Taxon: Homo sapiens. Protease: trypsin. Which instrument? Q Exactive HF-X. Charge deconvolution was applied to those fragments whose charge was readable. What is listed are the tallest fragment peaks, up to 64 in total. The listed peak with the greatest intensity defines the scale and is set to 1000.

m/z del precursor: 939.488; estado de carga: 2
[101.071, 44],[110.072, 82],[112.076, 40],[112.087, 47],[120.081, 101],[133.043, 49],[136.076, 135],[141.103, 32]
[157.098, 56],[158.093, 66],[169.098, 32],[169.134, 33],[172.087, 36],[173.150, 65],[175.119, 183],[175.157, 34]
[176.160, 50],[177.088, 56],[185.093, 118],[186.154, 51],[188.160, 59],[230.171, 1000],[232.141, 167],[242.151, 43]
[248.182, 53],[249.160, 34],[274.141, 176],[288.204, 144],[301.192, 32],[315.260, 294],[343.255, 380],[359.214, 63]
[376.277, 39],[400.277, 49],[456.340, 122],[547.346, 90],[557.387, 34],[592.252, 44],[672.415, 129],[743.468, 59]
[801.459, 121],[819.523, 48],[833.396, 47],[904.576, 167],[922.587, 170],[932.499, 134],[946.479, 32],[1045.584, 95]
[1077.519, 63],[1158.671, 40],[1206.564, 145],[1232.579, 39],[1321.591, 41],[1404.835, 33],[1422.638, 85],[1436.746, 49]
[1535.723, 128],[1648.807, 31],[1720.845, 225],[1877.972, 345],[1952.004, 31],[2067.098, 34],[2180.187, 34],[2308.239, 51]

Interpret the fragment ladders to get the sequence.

The precursor at m/z 939.488 with charge 2+ has a neutral mass of 1876.961 Da.

Series: y; read from: C-terminus; start: water plus a proton (19.018):
y1 175.119: +156.101 = R
y2 232.141: +57.022 = G
y? 592.252: +360.111 = an unread stretch
y? 833.396: +241.144 = a gap (could be L/I + Q, in either order)
y? 946.479: +113.083 = L/I
y? 1077.519: +131.040 = M
y? 1206.564: +129.045 = E
y? 1321.591: +115.027 = D
y? 1422.638: +101.047 = T
y? 1535.723: +113.085 = L/I
Remaining mass between the last y ion and MH+: 342.25 = L/I with the terminal +229.16

The b series goes from the N-terminus, and its starting value is a proton (1.007):
b1 343.255: +342.248 = L/I with the terminal +229.16
b2 456.340: +113.085 = L/I
b3 557.387: +101.047 = T
b4 672.415: +115.028 = D
b5 801.459: +129.044 = E
b6 932.499: +131.040 = M
b7 1045.584: +113.085 = L/I
b8 1158.671: +113.087 = L/I

From b 1158.671, y 592.252 and the neutral mass: 128.05 = Q

These steps get as far as [+229.1629]-LLTDEMLLQ[360.111]GR, leaving the gaps open. Any L could be I.

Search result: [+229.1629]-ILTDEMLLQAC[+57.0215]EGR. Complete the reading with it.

- AC[+57.0215]E: calculated 360.110, observed 360.111
Its calculated mass is 1876.959 Da, and the precursor gives 1876.961.

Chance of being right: 99%
Peak labels: 175.119: y1 | 232.141: y2 | 592.252: y5 | 833.396: y7 | 946.479: y8 | 1077.519: y9 | 1206.564: y10 | 1321.591: y11 | 1422.638: y12 | 1535.723: y13 | 343.255: b1 | 456.340: b2 | 557.387: b3 | 672.415: b4 | 801.459: b5 | 932.499: b6 | 1045.584: b7 | 1158.671: b8 | 158.093: y1-NH3 | 315.260: a1 | 1877.972: precursor | 101.071: imm. Q | 112.087: imm. R-NH3 | 133.043: imm. C(cam) | 230.171: whole tag